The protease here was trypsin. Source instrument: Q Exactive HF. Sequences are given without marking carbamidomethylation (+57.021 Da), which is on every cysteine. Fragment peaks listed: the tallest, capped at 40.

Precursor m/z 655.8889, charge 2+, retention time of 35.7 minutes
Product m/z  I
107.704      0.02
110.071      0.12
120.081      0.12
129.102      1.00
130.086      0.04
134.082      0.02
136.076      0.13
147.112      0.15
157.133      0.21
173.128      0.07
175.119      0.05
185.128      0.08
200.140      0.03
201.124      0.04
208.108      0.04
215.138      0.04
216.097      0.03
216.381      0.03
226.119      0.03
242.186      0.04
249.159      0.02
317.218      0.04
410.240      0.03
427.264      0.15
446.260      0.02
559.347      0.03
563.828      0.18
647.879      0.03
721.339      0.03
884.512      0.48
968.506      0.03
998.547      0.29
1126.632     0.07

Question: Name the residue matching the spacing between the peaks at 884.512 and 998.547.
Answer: Observed difference: 114.035. Matching residue: asparagine (N). Residue mass: 114.043.

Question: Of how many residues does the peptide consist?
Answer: 12 residues.

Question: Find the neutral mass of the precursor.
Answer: M = (m/z − 1.00728) × 2 = 1309.763 Da.

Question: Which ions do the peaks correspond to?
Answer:
147.112  y1
317.218  y3
446.260  y4
559.347  y5
884.512  y8
998.547  y9
1126.632  y10
563.828  y10++
185.128  b2
427.264  b4
129.102  y1-H2O
130.086  y1-NH3
242.186  y2-H2O
410.240  b4-NH3
157.133  a2

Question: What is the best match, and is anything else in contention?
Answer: ALKNPVELEGIK (99%)

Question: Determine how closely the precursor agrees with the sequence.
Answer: +2.1 ppm, based on a calculated m/z of 655.8876.

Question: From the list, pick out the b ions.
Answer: b2 and b4.

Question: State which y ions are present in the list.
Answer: y1, y3, y4, y5, y8, y9 and y10.